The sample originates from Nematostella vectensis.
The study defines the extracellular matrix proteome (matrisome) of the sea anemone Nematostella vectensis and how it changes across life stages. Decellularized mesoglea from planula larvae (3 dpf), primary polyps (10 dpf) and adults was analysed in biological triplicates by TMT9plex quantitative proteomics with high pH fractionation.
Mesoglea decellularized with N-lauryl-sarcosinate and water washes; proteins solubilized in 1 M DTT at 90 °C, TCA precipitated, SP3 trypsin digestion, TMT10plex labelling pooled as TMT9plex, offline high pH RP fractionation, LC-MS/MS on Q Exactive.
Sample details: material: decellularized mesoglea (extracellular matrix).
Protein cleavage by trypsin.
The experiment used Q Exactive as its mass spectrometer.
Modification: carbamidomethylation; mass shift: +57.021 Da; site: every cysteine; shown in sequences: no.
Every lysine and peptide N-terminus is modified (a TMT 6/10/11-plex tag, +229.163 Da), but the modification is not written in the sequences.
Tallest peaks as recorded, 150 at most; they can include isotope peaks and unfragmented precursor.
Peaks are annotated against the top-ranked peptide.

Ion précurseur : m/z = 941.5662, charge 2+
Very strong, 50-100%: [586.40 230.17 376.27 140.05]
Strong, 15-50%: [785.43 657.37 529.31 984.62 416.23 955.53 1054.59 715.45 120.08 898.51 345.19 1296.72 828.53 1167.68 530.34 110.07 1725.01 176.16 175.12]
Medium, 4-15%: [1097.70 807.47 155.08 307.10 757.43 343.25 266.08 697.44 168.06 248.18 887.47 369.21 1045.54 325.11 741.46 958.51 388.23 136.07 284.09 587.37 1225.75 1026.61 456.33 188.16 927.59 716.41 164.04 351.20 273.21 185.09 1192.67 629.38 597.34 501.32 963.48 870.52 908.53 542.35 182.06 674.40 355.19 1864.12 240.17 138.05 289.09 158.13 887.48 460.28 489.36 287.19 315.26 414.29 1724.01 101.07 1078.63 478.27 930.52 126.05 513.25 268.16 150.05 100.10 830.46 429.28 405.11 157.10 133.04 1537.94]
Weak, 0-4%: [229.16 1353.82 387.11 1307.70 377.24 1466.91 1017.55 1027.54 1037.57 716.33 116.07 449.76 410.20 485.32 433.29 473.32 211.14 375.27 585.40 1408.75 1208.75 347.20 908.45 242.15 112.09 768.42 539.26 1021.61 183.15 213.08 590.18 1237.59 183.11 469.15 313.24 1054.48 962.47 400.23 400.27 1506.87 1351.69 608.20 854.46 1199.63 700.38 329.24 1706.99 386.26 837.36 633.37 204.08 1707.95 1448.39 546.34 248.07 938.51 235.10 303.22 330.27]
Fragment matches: y1 +K (376.27) | y2 +I (489.36) | y3 +P (586.40) | y4 +E (715.45) | y5 +I (828.53) | y6 +V (927.59) | y7 +G (984.62) | y8 +L (1097.70) | y9 +Q (1225.75) | y10 +Q (1353.82) | y11 +L (1466.91) | y12 +A (1537.94) | b1 +D (345.19) | b2 +A (416.23) | b3 +L (529.31) | b4 +Q (657.37) | b5 +Q (785.43) | b6 +L (898.51) | b7 +G (955.53) | b8 +V (1054.59) | b9 +I (1167.68) | b10 +E (1296.72) | y4-H2O (697.44) | b8-NH3 (1037.57) | a2 (388.23) | a3 (501.32) | a5 (757.43) | a8 (1026.61) | internal GV (157.10) | internal PI-CO (183.15) | internal PI (211.14) | internal LQ (242.15) | imm(Q) (101.07) | tag ion (230.17)
Top hit: DALQQLGVIEPIK
Confidence: 99%
Theoretical neutral mass: 1881.1341 Da
Share of listed intensity explained: 52%
Precursor neutral mass: 1881.118 Da
Residues the ladder does not order: none